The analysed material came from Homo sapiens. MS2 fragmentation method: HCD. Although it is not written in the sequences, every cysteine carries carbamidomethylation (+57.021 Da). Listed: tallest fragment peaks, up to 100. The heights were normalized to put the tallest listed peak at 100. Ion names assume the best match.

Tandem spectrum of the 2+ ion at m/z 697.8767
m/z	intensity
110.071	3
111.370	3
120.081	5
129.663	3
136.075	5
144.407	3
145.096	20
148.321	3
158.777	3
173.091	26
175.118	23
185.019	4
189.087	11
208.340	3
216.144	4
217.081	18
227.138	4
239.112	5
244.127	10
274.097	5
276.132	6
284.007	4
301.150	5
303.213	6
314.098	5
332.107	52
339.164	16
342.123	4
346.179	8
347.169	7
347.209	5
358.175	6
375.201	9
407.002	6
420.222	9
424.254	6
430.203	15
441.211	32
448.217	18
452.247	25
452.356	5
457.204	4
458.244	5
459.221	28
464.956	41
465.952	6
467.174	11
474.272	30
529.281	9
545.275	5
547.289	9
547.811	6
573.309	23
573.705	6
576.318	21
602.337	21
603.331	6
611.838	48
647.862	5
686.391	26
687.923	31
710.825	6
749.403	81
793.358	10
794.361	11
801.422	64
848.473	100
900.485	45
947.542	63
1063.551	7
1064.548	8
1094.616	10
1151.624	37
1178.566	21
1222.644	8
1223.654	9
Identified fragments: y1 +R (175.118) | y2 +K (303.213) | y4 +GN (474.272) | y5 +Q (602.337) | y6 +F (749.403) | y6^2+ (375.201) | y7 +V (848.473) | y8 +V (947.542) | y9 +F (1094.616) | y9^2+ (547.811) | y10 +G (1151.624) | y10^2+ (576.318) | y11^2+ +A (611.838) | b2 +TA (173.091) | b3 +A (244.127) | b4 +G (301.150) | b5 +F (448.217) | b6 +V (547.289) | y11-NH3^2+ (603.331) | b5-H2O (430.203) | b6-H2O (529.281) | a2 (145.096) | a5 (420.222) | internal FQ (276.132) | internal AAGF (347.169) | immonium F (120.081)
Assignment: TAAGFVVFQGNKR
Estimated confidence: 0.99
Modified residues: none
Elemental formula: C63H99N19O17
Theoretical neutral mass: 1393.7466 Da
Bonds covered: 10 of 12
Organism: Homo sapiens
Neutral mass: 1393.739 Da